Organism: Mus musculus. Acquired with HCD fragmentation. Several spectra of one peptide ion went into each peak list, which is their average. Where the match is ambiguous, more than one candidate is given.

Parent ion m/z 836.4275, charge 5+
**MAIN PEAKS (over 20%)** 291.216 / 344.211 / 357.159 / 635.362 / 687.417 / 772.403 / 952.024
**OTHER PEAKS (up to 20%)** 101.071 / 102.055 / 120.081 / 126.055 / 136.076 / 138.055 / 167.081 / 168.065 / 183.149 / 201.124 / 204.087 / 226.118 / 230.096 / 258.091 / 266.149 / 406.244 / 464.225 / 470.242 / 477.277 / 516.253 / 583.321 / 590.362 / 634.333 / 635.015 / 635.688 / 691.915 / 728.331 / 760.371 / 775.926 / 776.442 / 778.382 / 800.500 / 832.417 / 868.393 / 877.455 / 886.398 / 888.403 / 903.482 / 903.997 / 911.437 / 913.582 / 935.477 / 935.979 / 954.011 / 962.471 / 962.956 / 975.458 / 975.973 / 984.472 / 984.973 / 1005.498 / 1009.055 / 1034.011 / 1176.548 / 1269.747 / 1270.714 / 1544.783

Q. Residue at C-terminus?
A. Lysine, written K.

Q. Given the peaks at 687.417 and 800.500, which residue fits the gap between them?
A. Spacing 113.083 -> leucine or isoleucine (L/I), residue mass 113.084.

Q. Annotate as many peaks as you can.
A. y1 +K(itraq4) (291.216); y2 +D (406.244); y3 +A (477.277); y4 +L (590.362); y5 +P (687.417); y5²⁺ (344.211); y6 +L (800.500); y7 +L (913.582); y10 +PC(cam)V (1269.747); y10²⁺ (635.362); y11²⁺ +L (691.915); b3 +(itraq4)-FGD (464.225); b5 +AV (634.333); b7 +GS (778.382); b8 +V (877.455); b9 +Q (1005.498); b17²⁺ (984.472); b18²⁺ +V (1034.011); b22²⁺ (1176.548); b7-H2O (760.371); b14-H3PO4²⁺ (772.403); b16-H2O²⁺ (911.437); b17-H3PO4²⁺ (935.477); b17-H2O²⁺ (975.458); b17-NH3²⁺ (975.973); int PC(cam)-CO (230.096); int PC(cam) (258.091); int PC(cam)V (357.159); int VLPC(cam) (470.242); int PC(cam)VLL (583.321); imm. Q (101.071); imm. E (102.055); imm. F (120.081); b17-H3PO4²⁺ 13C (935.979); b17²⁺ 13C (984.973)

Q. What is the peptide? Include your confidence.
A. (itraq4)-FGDAVGSVQLGRET(ph)PTQVGNGGDTEVLPC(cam)VLLPLADK(itraq4)
Match confidence: fairly high, 95%
Also possible: nothing close

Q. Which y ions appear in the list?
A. y1, y2, y3, y4, y5, y6, y7, y10 and y11.

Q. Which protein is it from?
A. Junctional cadherin 5-associated protein (Jcad, Q5DTX6), residues 986 to 1022.

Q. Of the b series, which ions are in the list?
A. b3, b5, b7, b8, b9, b17, b18 and b22.